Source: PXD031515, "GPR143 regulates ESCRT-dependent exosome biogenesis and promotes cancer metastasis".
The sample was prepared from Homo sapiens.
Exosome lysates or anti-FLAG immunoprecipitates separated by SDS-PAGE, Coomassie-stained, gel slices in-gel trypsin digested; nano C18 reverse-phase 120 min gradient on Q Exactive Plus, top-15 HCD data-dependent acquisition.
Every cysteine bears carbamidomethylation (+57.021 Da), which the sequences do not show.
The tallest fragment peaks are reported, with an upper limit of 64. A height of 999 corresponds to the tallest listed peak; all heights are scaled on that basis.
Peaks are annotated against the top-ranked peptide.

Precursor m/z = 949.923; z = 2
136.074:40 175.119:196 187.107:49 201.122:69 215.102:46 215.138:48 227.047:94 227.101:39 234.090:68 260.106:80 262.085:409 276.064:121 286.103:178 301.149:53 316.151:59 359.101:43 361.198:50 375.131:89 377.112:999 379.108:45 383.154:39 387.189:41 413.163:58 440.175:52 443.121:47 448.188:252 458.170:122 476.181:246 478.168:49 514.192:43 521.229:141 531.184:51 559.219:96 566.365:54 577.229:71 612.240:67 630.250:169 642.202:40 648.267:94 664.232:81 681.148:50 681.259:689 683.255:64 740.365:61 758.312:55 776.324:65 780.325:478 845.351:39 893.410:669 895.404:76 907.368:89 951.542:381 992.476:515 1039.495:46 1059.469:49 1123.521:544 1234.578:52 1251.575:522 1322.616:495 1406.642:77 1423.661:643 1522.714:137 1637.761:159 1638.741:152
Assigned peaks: 175.119 (y1 +R), 361.198 (y2 +W), 521.229 (y3 +C), 681.259 (y4 +C), 780.325 (y5 +V), 893.410 (y6 +L), 992.476 (y7 +V), 1123.521 (y8 +M), 1251.575 (y9 +Q), 1322.616 (y10 +A), 1423.661 (y11 +T), 1637.761 (y13 +DV), 262.085 (b2 +TC), 377.112 (b3 +D), 476.181 (b4 +V), 577.229 (b5 +T), 648.267 (b6 +A), 776.324 (b7 +Q), 907.368 (b8 +M), 664.232 (y4-NH3), 1406.642 (y11-NH3), 359.101 (b3-H2O), 458.170 (b4-H2O), 559.219 (b5-H2O), 630.250 (b6-H2O), 758.312 (b7-H2O), 234.090 (a2), 448.188 (a4), 187.107 (int DV-CO), 201.122 (int VT), 215.102 (int DV), 260.106 (int QM), 276.064 (int CD), 301.149 (int TAQ), 316.151 (int DVT), 375.131 (int CDV), 387.189 (int DVTA), 1638.741 (y13 M+1)
Assignment: TCDVTAQMVLVCCWR (very high)
Chemical formula: C78H127N23O24S4
Explained intensity: 82%
Cleavages seen: 13 of 14
Order taken from the database: T1-C2